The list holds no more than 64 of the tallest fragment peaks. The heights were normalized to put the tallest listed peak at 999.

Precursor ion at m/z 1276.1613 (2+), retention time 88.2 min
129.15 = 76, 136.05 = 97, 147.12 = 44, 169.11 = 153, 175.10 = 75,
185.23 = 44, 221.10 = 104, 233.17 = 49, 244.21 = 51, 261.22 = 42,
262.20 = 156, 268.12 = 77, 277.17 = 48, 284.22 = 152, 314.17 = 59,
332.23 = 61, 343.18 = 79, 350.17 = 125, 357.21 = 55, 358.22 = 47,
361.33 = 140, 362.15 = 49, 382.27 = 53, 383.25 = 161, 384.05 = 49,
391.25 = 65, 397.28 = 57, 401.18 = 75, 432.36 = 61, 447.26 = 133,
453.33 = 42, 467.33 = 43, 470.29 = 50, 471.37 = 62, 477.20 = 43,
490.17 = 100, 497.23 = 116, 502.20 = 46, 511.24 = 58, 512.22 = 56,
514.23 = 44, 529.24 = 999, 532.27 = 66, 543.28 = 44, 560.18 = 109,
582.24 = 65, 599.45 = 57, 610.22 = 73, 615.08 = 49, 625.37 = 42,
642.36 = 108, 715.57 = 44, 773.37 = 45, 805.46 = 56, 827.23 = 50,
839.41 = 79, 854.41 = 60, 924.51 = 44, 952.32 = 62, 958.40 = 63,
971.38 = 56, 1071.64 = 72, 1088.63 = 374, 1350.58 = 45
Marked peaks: 147.12 = y1 +K; 262.20 = y2 +D; 361.33 = y3 +V; 432.36 = y4 +A; 529.24 = y5 +P; 642.36 = y6 +I; 805.46 = y7 +Y; 1088.63 = y10 +PGE; 221.10 = b2 +GY; 350.17 = b3 +E; 497.23 = b4 +F; 610.22 = b5 +I; 839.41 = b7 +ND; 952.32 = b8 +I; 1350.58 = b12; 129.15 = y1-18; 244.21 = y2-18; 343.18 = y3-18; 511.24 = y5-18; 625.37 = y6-17; 1071.64 = y10-17; 332.23 = b3-18; 582.24 = a5; 924.51 = a8; 136.05 = imm. Y; 362.15 = y3+i
Best candidate: GYEFINDIK[Carbamidomethyl]GGVIPGEYIPAVDK [0.70]

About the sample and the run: Organism: Salmonella phage SPN3US. The sample: material: cells; medium: M9CA medium with glucose. Proteolysis: trypsin. The instrument was Orbitrap Fusion Lumos. Fragment tolerance: 0.5 m/z.